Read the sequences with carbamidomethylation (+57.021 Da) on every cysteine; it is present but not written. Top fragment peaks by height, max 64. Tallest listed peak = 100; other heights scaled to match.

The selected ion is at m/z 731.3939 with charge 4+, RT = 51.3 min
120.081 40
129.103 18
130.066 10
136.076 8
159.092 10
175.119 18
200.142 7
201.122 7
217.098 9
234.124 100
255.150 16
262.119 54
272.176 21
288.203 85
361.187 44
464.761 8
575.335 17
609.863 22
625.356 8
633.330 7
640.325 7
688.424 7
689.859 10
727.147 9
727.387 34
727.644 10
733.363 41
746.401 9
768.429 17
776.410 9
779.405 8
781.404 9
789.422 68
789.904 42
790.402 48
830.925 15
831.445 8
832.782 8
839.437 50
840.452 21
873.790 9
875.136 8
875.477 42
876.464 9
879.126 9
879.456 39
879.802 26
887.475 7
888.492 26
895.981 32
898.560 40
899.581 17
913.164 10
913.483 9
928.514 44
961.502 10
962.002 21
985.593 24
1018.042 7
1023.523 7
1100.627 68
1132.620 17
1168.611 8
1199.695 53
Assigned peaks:
m/z 175.119: y1+
m/z 288.203: y2+
m/z 789.422: y7+
m/z 888.492: y8+
m/z 1132.620: y10+
m/z 887.475: y16++
m/z 875.136: y23+++
m/z 733.363: b12++
m/z 789.904: b13++
m/z 839.437: b14++
m/z 895.981: b15++
m/z 961.502: b16++
m/z 1018.042: b17++
m/z 879.126: b23+++
m/z 830.925: b14-NH3++
m/z 272.176: a2+
m/z 159.092: imm(W)
m/z 790.402: b13++ M+1
m/z 962.002: b16++ M+1
Possible identities:
1. WLKELRDHADSNIVIMLVGNKSDLR | good, 90%
Formula: C128H212N38O38S | Monoisotopic mass: 2921.5545 Da | Mass error: -2.8 ppm | Matched intensity: 36% | Bonds covered: 11 of 24 | Residues whose order the peaks leave open: W1-L2, K3-A9, D10-N12, G19-D23

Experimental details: The sample was prepared from Homo sapiens. For digestion, trypsin was used. The peptide ions were fragmented by HCD.